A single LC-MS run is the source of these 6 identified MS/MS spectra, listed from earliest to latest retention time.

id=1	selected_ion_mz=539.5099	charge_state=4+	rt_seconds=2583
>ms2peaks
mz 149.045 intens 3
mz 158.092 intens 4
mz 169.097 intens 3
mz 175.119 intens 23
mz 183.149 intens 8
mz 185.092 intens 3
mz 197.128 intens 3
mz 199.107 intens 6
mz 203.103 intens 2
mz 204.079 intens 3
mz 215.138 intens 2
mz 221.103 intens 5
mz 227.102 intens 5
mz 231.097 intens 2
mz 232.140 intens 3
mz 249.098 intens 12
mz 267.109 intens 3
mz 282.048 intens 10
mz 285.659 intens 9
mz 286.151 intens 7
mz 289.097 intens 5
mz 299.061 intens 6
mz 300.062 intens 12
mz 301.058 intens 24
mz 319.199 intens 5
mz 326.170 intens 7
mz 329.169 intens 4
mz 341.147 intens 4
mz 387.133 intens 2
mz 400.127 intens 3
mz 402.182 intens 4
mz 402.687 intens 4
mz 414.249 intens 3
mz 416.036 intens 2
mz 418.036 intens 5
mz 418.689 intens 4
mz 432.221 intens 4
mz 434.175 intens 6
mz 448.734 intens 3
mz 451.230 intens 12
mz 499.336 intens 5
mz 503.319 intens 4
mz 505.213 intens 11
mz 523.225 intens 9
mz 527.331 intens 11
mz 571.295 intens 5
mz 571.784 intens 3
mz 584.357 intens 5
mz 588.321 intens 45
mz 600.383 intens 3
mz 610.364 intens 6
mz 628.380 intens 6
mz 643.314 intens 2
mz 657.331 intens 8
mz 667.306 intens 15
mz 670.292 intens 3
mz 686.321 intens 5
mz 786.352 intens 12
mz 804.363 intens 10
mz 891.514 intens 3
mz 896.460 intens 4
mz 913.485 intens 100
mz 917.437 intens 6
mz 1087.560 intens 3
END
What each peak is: 175.119 [y1 +R], 588.321 [y4 +QRE], 913.485 [y7 +PID], 571.784 [y9^2+ +ND], 267.109 [b2 +EH], 523.225 [b5 +ANA], 670.292 [b6 +F], 158.092 [y1-NH3], 286.151 [y2-H2O], 571.295 [y4-NH3], 285.659 [y4-H2O^2+], 686.321 [y5-NH3], 896.460 [y7-NH3], 448.734 [y7-NH3^2+], 249.098 [b2-H2O], 434.175 [b4-H2O], 505.213 [b5-H2O], 917.437 [b16-H2O^2+], 203.103 [int(TE-CO)], 231.097 [int(TE)], 326.170 [int(DPI)]
ID: EHANAFTELNDPIDQRER - 0.90
Species: Priestia megaterium
Apparently also in the isolation window: RVSALTPSSTLAITAK/3 at m/z 539.32, with 319.199 [y3], 414.249 [b4], 503.319 [y5], 527.331 [b5], 628.380 [b6], 891.514 [y9]

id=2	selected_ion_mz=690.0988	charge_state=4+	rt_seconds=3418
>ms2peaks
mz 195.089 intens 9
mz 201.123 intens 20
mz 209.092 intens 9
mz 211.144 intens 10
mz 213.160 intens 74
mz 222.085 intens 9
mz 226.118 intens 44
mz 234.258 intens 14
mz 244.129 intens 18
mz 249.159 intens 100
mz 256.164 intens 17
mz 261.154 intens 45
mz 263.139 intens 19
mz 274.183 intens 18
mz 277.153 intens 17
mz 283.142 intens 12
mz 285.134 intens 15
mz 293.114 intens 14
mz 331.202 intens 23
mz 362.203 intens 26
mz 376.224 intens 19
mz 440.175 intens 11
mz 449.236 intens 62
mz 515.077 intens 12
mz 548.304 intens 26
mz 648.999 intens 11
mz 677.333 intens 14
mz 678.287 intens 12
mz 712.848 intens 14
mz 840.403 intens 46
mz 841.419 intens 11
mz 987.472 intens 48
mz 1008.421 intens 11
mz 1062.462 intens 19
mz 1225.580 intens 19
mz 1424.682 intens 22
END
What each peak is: 261.154 [y2 +NK], 362.203 [y3 +T], 449.236 [y4 +S], 548.304 [y5 +V], 840.403 [y7 +YE], 987.472 [y8 +F], 1225.580 [y10 +TH], 677.333 [y11^2+ +Q], 1424.682 [y12 +A], 712.848 [y12^2+], 213.160 [b2 +LV], 376.224 [b3 +Y], 244.129 [y2-NH3], 1062.462 [y19-NH3^2+], 201.123 [int(SI)], 249.159 [int(YI-CO)], 263.139 [int(VY)], 277.153 [int(YI)], 285.134 [int(HF)], 293.114 [int(YE)]
ID: LVYIKGEDNTSIAQTHFYEVSTNK - 0.90
Species: Priestia megaterium

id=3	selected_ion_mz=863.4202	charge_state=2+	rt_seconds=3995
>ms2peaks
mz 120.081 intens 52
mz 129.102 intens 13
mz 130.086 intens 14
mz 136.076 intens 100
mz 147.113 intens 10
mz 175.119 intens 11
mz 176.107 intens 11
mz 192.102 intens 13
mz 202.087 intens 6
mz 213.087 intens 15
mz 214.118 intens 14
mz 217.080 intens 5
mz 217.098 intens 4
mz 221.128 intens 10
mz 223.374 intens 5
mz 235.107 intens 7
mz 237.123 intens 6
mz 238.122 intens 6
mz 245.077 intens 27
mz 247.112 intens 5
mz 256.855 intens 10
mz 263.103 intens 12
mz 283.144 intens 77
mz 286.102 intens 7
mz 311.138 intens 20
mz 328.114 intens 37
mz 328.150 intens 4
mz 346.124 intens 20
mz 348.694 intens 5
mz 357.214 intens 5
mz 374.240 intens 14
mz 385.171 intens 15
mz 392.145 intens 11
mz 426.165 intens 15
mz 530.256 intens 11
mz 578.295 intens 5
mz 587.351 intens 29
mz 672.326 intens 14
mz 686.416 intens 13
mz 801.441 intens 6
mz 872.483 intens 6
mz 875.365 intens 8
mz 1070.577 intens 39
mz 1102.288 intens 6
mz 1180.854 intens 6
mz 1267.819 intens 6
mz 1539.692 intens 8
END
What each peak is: 147.113 [y1 +K], 374.240 [y3 +NL], 587.351 [y5 +NV], 686.416 [y6 +V], 801.441 [y7 +D], 872.483 [y8 +A], 1070.577 [y10 +PT], 311.138 [b2 +YF], 426.165 [b3 +D], 129.102 [y1-H2O], 130.086 [y1-NH3], 357.214 [y3-NH3], 283.144 [a2], 214.118 [int(VN)], 217.080 [int(DE-CO)], 235.107 [int(FD-CO)], 245.077 [int(DE)], 263.103 [int(FD)], 328.114 [int(DET-H2O)], 328.150 [int(ETP)], 346.124 [int(DET)], 385.171 [int(PTAD)], 392.145 [int(FDE)], 120.081 [imm. F], 136.076 [imm. Y]
ID: YFDETPTADVNVNLK - 0.99
Species: Priestia megaterium

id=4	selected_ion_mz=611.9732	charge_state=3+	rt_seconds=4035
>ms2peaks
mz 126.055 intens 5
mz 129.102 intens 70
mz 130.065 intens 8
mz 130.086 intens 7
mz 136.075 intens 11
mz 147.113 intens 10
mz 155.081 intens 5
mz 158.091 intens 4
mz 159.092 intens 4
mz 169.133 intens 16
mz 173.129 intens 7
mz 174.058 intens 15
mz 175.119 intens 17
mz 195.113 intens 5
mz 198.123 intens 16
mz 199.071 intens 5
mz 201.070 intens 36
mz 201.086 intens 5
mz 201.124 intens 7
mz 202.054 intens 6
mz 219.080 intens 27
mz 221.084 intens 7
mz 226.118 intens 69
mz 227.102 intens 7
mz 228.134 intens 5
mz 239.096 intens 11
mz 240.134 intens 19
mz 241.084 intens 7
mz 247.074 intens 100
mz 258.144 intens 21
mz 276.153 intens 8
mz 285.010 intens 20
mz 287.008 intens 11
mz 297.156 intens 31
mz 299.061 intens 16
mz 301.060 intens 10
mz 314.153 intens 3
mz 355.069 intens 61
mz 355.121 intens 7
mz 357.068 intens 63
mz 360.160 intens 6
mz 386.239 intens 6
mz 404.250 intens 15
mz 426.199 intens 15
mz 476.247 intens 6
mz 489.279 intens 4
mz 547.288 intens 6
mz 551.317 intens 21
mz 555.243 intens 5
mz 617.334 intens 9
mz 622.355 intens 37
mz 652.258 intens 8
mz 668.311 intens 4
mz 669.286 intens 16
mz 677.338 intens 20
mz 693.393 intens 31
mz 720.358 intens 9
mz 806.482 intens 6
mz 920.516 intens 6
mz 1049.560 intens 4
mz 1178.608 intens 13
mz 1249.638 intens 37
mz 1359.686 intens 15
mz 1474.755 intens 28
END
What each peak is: 147.113 [y1 +K], 276.153 [y2 +E], 404.250 [y3 +K], 551.317 [y4 +F], 622.355 [y5 +A], 693.393 [y6 +A], 806.482 [y7 +L], 920.516 [y8 +N], 1049.560 [y9 +E], 1178.608 [y10 +E], 1249.638 [y11 +A], 1474.755 [y13 +PQ], 247.074 [b2 +MD], 360.160 [b3 +I], 129.102 [y1-H2O], 130.086 [y1-NH3], 258.144 [y2-H2O], 386.239 [y3-H2O], 1359.686 [y12-H2O], 219.080 [a2], 297.156 [int(PQA)], 426.199 [int(PQAE)], 476.247 [int(AFKE)], 555.243 [int(PQAEE)], 669.286 [int(PQAEEN)]
ID: MDIPQAEENLAAFKEK - 0.99
Species: Priestia megaterium

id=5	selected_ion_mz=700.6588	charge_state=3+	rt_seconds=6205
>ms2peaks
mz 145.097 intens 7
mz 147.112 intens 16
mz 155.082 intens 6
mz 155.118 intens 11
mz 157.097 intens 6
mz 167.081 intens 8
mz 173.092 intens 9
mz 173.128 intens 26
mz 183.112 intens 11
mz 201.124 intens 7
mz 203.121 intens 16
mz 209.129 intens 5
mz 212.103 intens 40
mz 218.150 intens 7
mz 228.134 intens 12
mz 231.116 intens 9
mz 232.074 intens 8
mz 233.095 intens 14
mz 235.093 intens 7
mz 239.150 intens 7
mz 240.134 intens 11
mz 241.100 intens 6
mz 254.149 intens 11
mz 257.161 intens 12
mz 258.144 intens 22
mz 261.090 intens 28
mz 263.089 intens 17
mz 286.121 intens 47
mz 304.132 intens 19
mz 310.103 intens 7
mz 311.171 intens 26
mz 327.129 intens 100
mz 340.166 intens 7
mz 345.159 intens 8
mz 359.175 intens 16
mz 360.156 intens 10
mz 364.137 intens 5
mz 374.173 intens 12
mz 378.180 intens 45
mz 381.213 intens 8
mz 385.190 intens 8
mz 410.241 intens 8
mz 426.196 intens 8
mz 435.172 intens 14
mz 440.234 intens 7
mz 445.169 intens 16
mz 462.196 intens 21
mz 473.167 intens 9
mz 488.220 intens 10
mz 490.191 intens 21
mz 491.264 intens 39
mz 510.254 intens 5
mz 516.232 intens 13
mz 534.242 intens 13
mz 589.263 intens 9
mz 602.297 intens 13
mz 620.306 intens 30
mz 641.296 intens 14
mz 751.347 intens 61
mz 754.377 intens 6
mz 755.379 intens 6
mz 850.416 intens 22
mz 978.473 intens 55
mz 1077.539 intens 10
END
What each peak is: 147.112 [y1 +K], 378.180 [y3 +CQ], 491.264 [y4 +L], 620.306 [y5 +E], 751.347 [y6 +M], 850.416 [y7 +V], 978.473 [y9 +GA], 1077.539 [y10 +V], 173.092 [b2 +AT], 304.132 [b3 +M], 435.172 [b4 +M], 534.242 [b5 +V], 257.161 [y2-H2O], 258.144 [y2-NH3], 602.297 [y5-H2O], 155.082 [b2-H2O], 286.121 [b3-H2O], 516.232 [b5-H2O], 145.097 [a2], 157.097 [int(VG)], 203.121 [int(MV-CO)], 212.103 [int(PN)], 228.134 [int(VGA)], 231.116 [int(MV)], 232.074 [int(CQ)], 233.095 [int(TM)], 235.093 [int(MM-CO)], 261.090 [int(ME)], 263.089 [int(MM)], 311.171 [int(VPN)], 327.129 [int(PND)], 345.159 [int(LCQ)], 359.175 [int(GAVM)], 360.156 [int(VME)], 364.137 [int(TMM)], 374.173 [int(MEL)], 426.196 [int(VPND)], 490.191 [int(PNDY)], 589.263 [int(PNDYV)]
ID: ATMMVPNDYVGAVMELCQK - 0.99
Species: Priestia megaterium
Apparently also in the isolation window: SLPNVVVESYSGLLMEYAK/3 at m/z 700.36, with 201.124 [b2], 218.150 [y2], 381.213 [y3], 510.254 [y4], 641.296 [y5], 754.377 [y6]

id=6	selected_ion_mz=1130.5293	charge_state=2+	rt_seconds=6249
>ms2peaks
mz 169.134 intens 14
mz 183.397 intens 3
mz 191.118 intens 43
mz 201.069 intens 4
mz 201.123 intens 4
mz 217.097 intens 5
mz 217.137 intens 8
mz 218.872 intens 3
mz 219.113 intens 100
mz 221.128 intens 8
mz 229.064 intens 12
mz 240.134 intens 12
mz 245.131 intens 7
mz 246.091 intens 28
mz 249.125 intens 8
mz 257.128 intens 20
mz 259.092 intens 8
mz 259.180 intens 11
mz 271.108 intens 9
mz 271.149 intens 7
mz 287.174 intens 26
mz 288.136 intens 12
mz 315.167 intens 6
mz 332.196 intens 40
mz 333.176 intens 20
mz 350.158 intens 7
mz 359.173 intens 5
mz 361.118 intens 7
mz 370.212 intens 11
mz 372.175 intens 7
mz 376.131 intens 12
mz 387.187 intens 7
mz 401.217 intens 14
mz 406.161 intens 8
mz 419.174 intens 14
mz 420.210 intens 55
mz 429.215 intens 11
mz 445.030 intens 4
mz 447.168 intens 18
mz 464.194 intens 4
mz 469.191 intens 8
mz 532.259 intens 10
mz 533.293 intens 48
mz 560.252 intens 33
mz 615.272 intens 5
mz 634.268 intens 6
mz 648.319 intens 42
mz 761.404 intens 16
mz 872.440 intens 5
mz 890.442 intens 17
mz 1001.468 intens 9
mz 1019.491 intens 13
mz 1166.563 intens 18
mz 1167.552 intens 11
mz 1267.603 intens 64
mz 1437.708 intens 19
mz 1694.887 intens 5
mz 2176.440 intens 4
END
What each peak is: 333.176 [y3 +GEK], 420.210 [y4 +S], 533.293 [y5 +L], 648.319 [y6 +D], 761.404 [y7 +L], 890.442 [y8 +E], 1019.491 [y9 +E], 1166.563 [y10 +F], 1267.603 [y11 +T], 1437.708 [y13 +GI], 219.113 [b2 +FA], 332.196 [b3 +L], 315.167 [y3-H2O], 872.440 [y8-H2O], 1001.468 [y9-H2O], 560.252 [b5-NH3], 191.118 [a2], 201.123 [int(LS)], 217.137 [int(LM-CO)], 221.128 [int(TF-CO)], 245.131 [int(LM)], 246.091 [int(MN)], 249.125 [int(TF)], 259.092 [int(EE)], 359.173 [int(LMN)], 361.118 [int(NMD)], 372.175 [int(EEL)], 387.187 [int(DGIT)], 406.161 [int(FEE)]
ID: FALMNMDGITFEELDLSGEK - 0.99
Species: Priestia megaterium

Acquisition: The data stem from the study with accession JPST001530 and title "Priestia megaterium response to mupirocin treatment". The sample derives from Priestia megaterium NBRC 15308 = ATCC 14581. Recorded for this sample: strain: NBRC 15308 (ATCC 14581). The peptides come from proteins digested with trypsin. The instrument in this experiment was Q Exactive.